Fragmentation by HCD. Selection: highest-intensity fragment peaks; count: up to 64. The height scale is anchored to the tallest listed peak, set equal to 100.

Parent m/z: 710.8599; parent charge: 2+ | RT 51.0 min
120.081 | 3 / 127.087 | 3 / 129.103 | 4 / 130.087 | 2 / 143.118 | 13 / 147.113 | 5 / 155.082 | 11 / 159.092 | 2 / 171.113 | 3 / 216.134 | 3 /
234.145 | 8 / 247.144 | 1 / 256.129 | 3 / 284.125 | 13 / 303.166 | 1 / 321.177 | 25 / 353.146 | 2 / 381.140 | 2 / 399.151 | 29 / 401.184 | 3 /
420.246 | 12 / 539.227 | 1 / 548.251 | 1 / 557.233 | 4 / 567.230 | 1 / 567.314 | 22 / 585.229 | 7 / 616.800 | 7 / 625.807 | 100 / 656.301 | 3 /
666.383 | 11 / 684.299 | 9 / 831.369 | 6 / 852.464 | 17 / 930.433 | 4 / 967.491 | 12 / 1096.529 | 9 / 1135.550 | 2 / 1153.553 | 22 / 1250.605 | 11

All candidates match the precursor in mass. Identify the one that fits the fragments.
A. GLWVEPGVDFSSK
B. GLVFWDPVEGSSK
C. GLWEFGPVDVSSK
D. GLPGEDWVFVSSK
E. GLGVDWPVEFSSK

Option D: GLPGEDWVFVSSK. Count of matched b and y ions: 6 for A, 6 for B, 7 for C, 13 for D and 6 for E.

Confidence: confident
Fragment assignments: {"625.807": "y11^2", "399.151": "PGED internal", "321.177": "y3", "1153.553": "y10", "567.314": "y5", "852.464": "y7", "284.125": "PGE internal", "143.118": "a2", "967.491": "y8", "420.246": "y4", "155.082": "PG internal", "666.383": "y6", "1250.605": "y11", "1096.529": "y9", "684.299": "PGEDWV internal", "234.145": "y2", "616.800": "y11-H2O^2", "585.229": "PGEDW internal", "147.113": "y1", "129.103": "y1-H2O", "401.184": "DWV internal", "127.087": "PG-CO internal", "171.113": "b2", "120.081": "imm F", "216.134": "y2-H2O", "130.087": "y1-NH3", "1135.550": "y10-H2O", "159.092": "imm W", "247.144": "VF internal", "548.251": "DWVF internal", "303.166": "y3-H2O"}